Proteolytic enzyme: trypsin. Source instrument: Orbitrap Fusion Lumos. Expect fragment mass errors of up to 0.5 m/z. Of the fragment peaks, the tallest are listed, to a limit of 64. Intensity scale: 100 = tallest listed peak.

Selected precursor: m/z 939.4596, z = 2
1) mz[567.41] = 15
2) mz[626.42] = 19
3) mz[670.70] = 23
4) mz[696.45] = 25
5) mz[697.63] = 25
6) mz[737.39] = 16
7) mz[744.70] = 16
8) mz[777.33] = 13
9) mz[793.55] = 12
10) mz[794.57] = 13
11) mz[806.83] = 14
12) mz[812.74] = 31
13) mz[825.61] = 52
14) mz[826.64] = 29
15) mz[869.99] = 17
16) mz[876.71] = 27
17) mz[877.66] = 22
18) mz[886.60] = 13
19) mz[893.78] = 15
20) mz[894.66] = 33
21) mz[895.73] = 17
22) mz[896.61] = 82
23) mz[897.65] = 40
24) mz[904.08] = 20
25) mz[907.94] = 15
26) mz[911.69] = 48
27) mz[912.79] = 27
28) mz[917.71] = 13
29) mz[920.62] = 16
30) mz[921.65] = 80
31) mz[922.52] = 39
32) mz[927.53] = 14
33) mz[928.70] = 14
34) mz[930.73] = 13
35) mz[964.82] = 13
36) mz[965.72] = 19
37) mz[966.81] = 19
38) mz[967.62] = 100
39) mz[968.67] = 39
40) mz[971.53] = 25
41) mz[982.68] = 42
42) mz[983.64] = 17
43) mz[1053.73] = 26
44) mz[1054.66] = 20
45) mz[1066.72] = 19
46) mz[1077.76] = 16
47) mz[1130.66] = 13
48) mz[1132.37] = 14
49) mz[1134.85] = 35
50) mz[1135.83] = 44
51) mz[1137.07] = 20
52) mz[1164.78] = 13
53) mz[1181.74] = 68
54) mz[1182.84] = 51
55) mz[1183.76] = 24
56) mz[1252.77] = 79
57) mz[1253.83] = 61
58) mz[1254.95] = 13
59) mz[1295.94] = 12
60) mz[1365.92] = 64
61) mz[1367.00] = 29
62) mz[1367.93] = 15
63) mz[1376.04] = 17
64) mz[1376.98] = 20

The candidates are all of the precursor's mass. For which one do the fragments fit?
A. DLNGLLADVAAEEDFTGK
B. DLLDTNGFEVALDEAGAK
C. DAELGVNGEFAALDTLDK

Answer: A, DLNGLLADVAAEEDFTGK.

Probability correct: 99%
Matched peaks:
m/z 567.41: y5
m/z 626.42: b6
m/z 696.45: y6
m/z 794.57: b8-H2O
m/z 812.74: b8
m/z 825.61: y7 or y16(2+)
m/z 894.66: b9-NH3
m/z 895.73: b9-NH3 13C
m/z 896.61: y8
m/z 897.65: y8 13C
m/z 911.69: b9
m/z 912.79: b9 13C
m/z 930.73: precursor-H2O(2+)
m/z 965.72: b10-NH3
m/z 967.62: y9
m/z 968.67: y9 13C
m/z 982.68: b10
m/z 983.64: b10 13C
m/z 1053.73: b11
m/z 1054.66: b11 13C
m/z 1066.72: y10
m/z 1164.78: b12-H2O
m/z 1181.74: y11
m/z 1252.77: y12
m/z 1253.83: y12 13C
m/z 1365.92: y13
m/z 1367.00: y13 13C